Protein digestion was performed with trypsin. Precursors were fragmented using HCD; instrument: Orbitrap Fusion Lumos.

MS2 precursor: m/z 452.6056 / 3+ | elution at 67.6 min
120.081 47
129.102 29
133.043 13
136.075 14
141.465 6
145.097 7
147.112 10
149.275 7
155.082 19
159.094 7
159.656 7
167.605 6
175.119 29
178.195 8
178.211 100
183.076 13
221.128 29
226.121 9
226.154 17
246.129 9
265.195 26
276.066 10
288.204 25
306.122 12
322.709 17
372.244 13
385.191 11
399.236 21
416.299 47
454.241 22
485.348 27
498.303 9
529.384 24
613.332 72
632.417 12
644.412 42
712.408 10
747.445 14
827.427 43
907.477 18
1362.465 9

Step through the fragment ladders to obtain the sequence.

From precursor m/z 452.6056 and charge 3+, the neutral mass comes to 1354.795 Da.

For the y series, read from the C-terminus and start from water plus a proton (19.018):
y1 175.119: +156.101 = R
y2 288.204: +113.085 = L/I
y3 416.299: +128.095 = K
y4 529.384: +113.085 = L/I
y5 644.412: +115.028 = D
Step from the last y ion to MH+: 711.39 = a gap (residues unknown)

From a start of one proton (1.007), the b ions read from the N-terminal end:
b ion 399.236: +398.229 = a gap (residues unknown)
b ion 498.303: +99.067 = V
b ion 613.332: +115.029 = D
b ion 827.427: +214.095 = perhaps D + V (order unknown)

Joining the ladders at b 613.332 and y 644.412: 99.07 = V

From these steps alone: <gap 398.229>VDVDLKLR. L = Leu or Ile.

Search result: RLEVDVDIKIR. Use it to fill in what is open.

398.229 = RLE (calculated 398.228)
The whole peptide comes to 1354.793 Da, against 1354.795 measured.

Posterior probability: 99%
Peak identities: y1+ (175.12), y4++ (265.20), y2+ (288.20), y5++ (322.71), y6++ (372.24), b3+ (399.24), y3+ (416.30), b4+ (498.30), y4+ (529.38), b5+ (613.33), y5+ (644.41), b7+ (827.43)